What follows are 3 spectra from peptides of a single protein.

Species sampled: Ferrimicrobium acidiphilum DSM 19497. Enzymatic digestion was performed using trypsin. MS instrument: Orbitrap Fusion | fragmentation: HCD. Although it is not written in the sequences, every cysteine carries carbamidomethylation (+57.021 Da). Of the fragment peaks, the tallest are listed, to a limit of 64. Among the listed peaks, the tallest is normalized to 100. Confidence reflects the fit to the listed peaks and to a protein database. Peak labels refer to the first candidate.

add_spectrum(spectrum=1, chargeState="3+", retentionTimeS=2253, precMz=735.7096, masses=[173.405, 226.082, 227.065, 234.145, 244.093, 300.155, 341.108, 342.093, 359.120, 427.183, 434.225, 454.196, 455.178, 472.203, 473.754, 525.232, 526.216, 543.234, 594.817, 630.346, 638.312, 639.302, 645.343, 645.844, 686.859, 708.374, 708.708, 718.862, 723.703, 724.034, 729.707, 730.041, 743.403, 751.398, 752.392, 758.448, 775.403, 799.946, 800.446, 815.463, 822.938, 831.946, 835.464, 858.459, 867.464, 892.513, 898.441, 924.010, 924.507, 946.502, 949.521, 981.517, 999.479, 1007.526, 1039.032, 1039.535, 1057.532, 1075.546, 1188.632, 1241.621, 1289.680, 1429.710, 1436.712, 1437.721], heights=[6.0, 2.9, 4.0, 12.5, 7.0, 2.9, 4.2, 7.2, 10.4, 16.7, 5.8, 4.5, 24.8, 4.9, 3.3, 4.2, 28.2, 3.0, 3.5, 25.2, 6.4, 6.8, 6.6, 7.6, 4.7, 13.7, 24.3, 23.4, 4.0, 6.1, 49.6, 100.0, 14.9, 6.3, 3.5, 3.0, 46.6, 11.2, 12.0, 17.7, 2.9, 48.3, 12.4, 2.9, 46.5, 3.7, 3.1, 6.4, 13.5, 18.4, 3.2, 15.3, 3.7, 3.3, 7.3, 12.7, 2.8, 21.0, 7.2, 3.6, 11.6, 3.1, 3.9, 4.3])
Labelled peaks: 234.145: y2+ | 434.225: y4+ | 630.346: y6+ | 758.448: y7+ | 815.463: y8+ | 946.502: y9+ | 473.754: y9++ | 1075.546: y10+ | 1188.632: y11+ | 594.817: y11++ | 1289.680: y12+ | 645.343: y12++ | 1436.712: y13+ | 718.862: y13++ | 775.403: y14++ | 831.946: y15++ | 867.464: y16++ | 924.010: y17++ | 981.517: y18++ | 1039.032: y19++ | 244.093: b2+ | 359.120: b3+ | 472.203: b4+ | 1057.532: y10-H2O+ | 686.859: y13-CH4SO++ | 743.403: y14-CH4SO++ | 799.946: y15-CH4SO++ | 822.938: y15-H2O++ | 835.464: y16-CH4SO++ | 858.459: y16-H2O++ | 949.521: y18-CH4SO++ | 226.082: b2-H2O+ | 227.065: b2-NH3+ | 341.108: b3-H2O+ | 342.093: b3-NH3+ | 454.196: b4-H2O+ | 455.178: b4-NH3+ | 525.232: b5-H2O+ | 526.216: b5-NH3+ | 638.312: b6-H2O+ | 639.302: b6-NH3+ | 751.398: b7-H2O+ | 898.441: b8-H2O+ | 999.479: b9-H2O+ | 1241.621: b11-H2O+ | 729.707: prec-H2O+++ | 730.041: prec-NH3+++ | 300.155: internal-DLA | 645.844: y12++ M+1 | 800.446: y15-CH4SO++ M+1 | 924.507: y17++ M+1 | 1039.535: y19++ M+1 | 1437.721: y13+ M+1
Assignment: QDDLALLM[Oxidation]TLEMGKPVAESK
Conf.: near certain
Also possible: none

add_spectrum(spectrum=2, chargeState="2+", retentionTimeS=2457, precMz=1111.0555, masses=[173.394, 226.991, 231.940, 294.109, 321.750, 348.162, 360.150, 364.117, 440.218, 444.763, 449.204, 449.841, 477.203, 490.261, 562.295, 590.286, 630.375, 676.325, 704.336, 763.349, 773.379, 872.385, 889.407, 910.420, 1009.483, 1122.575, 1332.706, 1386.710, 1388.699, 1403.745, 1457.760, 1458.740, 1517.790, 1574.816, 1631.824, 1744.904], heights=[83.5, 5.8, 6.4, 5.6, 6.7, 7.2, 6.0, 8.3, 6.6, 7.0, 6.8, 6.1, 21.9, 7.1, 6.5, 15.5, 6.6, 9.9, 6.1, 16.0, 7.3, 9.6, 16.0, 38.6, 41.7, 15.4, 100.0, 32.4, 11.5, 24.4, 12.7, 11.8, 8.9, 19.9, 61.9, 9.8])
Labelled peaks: 676.325: y6+ | 763.349: y7+ | 910.420: y8+ | 1009.483: y9+ | 1122.575: y10+ | 1332.706: y12+ | 1403.745: y13+ | 1517.790: y14+ | 1574.816: y15+ | 1631.824: y16+ | 1744.904: y17+ | 348.162: b3+ | 477.203: b4+ | 590.286: b5+ | 704.336: b7+ | 889.407: b9+ | 1386.710: y13-NH3+ | 872.385: b9-NH3+ | 449.204: a4+ | 562.295: a5+ | 364.117: internal-SM[Oxidation]E
Assignment: LSM[Oxidation]ELGGNAPLIVFSDADLDK
Conf.: near certain
Also possible: none

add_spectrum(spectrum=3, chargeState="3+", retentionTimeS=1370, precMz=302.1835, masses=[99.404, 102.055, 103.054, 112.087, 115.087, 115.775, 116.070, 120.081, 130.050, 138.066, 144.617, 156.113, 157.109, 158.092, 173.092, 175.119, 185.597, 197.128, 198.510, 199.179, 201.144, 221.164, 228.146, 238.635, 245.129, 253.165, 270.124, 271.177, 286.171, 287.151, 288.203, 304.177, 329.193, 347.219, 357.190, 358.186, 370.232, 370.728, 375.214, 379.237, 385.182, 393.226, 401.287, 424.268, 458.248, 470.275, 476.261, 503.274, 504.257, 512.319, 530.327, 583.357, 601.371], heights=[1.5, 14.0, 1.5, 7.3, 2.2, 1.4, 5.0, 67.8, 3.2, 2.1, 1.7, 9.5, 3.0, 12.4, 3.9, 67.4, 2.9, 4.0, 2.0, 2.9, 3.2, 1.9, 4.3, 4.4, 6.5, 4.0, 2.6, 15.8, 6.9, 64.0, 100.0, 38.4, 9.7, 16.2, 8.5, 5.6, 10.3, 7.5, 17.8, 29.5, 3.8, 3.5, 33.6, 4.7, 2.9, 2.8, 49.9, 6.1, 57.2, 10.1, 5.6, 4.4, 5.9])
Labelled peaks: 175.119: y1+ | 288.203: y2+ | 401.287: y3+ | 201.144: y3++ | 530.327: y4+ | 601.371: y5+ | 379.237: y6++ | 304.177: b2+ | 375.214: b3+ | 504.257: b4+ | 157.109: y1-H2O+ | 158.092: y1-NH3+ | 271.177: y2-NH3+ | 512.319: y4-H2O+ | 583.357: y5-H2O+ | 370.232: y6-H2O++ | 370.728: y6-NH3++ | 287.151: b2-NH3+ | 358.186: b3-NH3+ | 347.219: a3+ | 476.261: a4+ | 228.146: internal-RA | 357.190: internal-RAE | 470.275: internal-RAEI | 102.055: immonium E | 112.087: immonium R-NH3 | 120.081: immonium F
Assignment: FRAEILR
Conf.: near certain
Also possible: none

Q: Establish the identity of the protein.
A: Succinate-semialdehyde dehydrogenase [NADP(+)] GabD (gabD2, A0A0D8FTL2).

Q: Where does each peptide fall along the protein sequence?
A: FRAEILR (76-82), QDDLALLMTLEMGKPVAESK (92-111), LSMELGGNAPLIVFSDADLDK (258-278).

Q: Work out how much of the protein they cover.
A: Covered residues: 48/489 (10%).